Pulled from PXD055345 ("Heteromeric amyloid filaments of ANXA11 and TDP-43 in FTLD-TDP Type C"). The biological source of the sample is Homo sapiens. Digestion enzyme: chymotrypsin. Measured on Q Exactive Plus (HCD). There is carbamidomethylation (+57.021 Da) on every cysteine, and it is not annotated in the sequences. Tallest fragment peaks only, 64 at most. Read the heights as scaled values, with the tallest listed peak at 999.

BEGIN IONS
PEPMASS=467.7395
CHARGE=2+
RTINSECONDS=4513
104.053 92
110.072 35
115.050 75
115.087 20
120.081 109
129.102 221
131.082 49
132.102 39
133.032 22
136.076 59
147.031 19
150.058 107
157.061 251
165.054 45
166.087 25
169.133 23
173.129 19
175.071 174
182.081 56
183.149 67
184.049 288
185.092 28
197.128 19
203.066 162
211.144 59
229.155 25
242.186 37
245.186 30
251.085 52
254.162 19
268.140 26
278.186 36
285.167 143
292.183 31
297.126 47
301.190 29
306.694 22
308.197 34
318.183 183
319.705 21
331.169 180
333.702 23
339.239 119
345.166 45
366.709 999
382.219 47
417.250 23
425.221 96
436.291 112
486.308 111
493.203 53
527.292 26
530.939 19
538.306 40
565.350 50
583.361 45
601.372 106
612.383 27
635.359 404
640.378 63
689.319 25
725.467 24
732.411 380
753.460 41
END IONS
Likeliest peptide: SDPPLKFM (confident)
Modifications: none
Formula: C43H67N9O12S
Calculated mass: 933.4630 Da
Precursor error: +1.6 ppm
Matched intensity: 58%
Neutral mass: 933.464 Da
Specificity: one end was not made by the enzyme
What each peak is:
| m/z | ion |
|---|---|
| 104.053 | imm(M) |
| 120.081 | imm(F) |
| 150.058 | y1 |
| 175.071 | a2 |
| 183.149 | int(PL-CO) |
| 203.066 | b2 |
| 211.144 | int(PL) |
| 242.186 | int(LK) |
| 297.126 | y2 |
| 308.197 | int(PPL) |
| 318.183 | y5++ |
| 339.239 | int(PLK) |
| 366.709 | y6++ |
| 425.221 | y3 |
| 436.291 | int(PPLK) |
| 486.308 | int(PLKF) |
| 538.306 | y4 |
| 583.361 | int(PPLKF) |
| 635.359 | y5 |
| 732.411 | y6 |